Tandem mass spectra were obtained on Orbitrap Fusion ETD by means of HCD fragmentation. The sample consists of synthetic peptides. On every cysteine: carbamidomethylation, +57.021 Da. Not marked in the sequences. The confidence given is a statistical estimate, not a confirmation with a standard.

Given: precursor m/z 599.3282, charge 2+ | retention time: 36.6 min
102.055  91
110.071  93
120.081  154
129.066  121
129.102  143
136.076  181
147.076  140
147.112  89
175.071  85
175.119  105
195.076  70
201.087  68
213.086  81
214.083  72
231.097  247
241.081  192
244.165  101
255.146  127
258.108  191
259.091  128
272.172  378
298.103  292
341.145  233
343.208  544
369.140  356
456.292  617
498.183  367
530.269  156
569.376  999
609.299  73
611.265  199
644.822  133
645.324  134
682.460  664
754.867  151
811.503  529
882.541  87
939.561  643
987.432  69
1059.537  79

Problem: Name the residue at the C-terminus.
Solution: R (arginine).

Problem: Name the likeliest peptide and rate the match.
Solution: EEGAEILLAPR (confidence 99%)

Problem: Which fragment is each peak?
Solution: 102.06 a1+, 129.07 internal GA, 175.12 y1+, 201.09 internal AE, 231.10 a2+, 241.08 b2-H2O+, 255.15 y2-NH3+, 258.11 internal EGA, 259.09 b2+, 272.17 y2+, 298.10 b3-H2O+, 343.21 y3+, 369.14 b4-H2O+, 456.29 y4+, 498.18 b5-H2O+, 569.38 y5+, 611.27 b6-H2O+, 682.46 y6+, 811.50 y7+, 882.54 y8+, 939.56 y9+

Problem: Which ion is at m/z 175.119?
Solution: m/z: 175.119 | Ion: y1+ | Description: the last residue (R), charge 1+

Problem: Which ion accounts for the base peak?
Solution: The peak at m/z 569.376 belongs to y5+, i.e. the last 5 residues (LLAPR), charge 1+.

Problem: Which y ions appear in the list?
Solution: y1, y2, y3, y4, y5, y6, y7, y8 and y9.

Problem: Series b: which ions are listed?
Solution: b2.